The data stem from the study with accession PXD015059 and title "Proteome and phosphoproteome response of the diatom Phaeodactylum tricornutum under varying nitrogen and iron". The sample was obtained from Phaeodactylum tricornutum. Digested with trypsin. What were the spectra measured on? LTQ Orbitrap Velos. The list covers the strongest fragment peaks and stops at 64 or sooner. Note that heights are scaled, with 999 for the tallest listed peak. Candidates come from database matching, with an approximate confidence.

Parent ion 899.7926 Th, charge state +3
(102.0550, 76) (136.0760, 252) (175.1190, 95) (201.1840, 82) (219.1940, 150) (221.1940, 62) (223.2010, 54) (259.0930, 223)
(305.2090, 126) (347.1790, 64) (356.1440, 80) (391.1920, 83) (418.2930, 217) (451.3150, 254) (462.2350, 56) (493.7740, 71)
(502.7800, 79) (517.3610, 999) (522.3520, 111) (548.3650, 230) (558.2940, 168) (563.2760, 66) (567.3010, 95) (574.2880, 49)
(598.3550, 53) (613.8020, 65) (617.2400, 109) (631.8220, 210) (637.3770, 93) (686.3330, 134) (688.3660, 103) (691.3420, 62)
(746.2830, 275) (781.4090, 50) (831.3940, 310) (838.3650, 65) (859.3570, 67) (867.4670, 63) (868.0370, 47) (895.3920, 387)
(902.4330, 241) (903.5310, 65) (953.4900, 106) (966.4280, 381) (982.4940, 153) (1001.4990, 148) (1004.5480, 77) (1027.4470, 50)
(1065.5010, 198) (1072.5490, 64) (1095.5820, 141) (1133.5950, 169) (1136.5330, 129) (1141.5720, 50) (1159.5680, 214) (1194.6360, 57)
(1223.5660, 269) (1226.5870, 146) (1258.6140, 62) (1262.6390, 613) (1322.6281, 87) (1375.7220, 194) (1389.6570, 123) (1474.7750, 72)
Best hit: (itraq8)-LVPSSDTEELVSAVAGM(ox)QTASER (confidence 99%)
Modified residues: an iTRAQ 8-plex tag on the N-terminus and oxidation on M17
Theoretical neutral mass: 2696.3481 Da
Explained intensity: 59%
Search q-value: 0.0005
Observed mass: 2696.356 Da
Stretches of unproven order: P3-T7, S21-E22
Fragment matches:
102.0550: immonium E
175.1190: y1
259.0930: EE internal
305.2090: tag ion
391.1920: y3
418.2930: b1
462.2350: y4
517.3610: b2
563.2760: y5
617.2400: PSSDTE internal
691.3420: y6
831.3940: y8-CH4SO
838.3650: y7
895.3920: y8
902.4330: y9-CH4SO
966.4280: y9
1001.4990: y10-CH4SO
1004.5480: b7
1065.5010: y10
1133.5950: b8
1136.5330: y11
1159.5680: y12-CH4SO
1223.5660: y12
1262.6390: b9
1322.6281: y13
1375.7220: b10
1474.7750: b11